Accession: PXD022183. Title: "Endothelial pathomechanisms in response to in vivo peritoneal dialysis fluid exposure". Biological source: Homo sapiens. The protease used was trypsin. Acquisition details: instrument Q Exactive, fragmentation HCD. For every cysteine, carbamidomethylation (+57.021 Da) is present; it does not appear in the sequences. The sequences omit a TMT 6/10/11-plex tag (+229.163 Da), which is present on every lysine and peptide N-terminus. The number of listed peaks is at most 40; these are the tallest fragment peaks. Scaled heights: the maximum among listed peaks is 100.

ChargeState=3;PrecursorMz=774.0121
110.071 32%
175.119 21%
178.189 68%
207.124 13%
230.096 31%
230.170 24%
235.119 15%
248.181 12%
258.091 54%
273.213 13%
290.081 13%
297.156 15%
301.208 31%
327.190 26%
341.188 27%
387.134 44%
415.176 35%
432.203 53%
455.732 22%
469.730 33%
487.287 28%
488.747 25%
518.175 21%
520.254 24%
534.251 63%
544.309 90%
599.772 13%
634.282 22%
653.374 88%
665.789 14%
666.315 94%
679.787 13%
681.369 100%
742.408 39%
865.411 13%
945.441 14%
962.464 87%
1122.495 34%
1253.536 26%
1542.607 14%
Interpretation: AWGHPCEMCPAQPHPCR
Estimated confidence: near certain, 99%
Other contenders: none
Modifications: only the fixed ones; Chemical formula: C95[13C]4H147N30[15N]O26S4; Monoisotopic mass: 2319.0121 Da; Cleavages seen: 13 of 16; Species: Homo sapiens; Order not shown by the fragments: A11-Q12, P13-H14, P15-C16
Assignments: 175.119 = y(1) | 432.203 = y(3) | 666.315 = y(5) | 865.411 = y(7) | 962.464 = y(8) | 1122.495 = y(9) | 1253.536 = y(10) | 1542.607 = y(12) | 301.208 = b(1) | 487.287 = b(2) | 544.309 = b(3) | 681.369 = b(4) | 341.188 = b(4)^2 | 469.730 = b(6)^2 | 534.251 = b(7)^2 | 599.772 = b(8)^2 | 679.787 = b(9)^2 | 415.176 = y(3)-17 | 945.441 = y(8)-17 | 273.213 = a(1) | 653.374 = a(4) | 207.124 = int. HP-28 | 230.096 = int. PC-28 | 235.119 = int. HP | 258.091 = int. PC | 290.081 = int. CE | 297.156 = int. PAQ | 387.134 = int. PCE | 518.175 = int. PCEM | 110.071 = immonium H | 230.170 = whole tag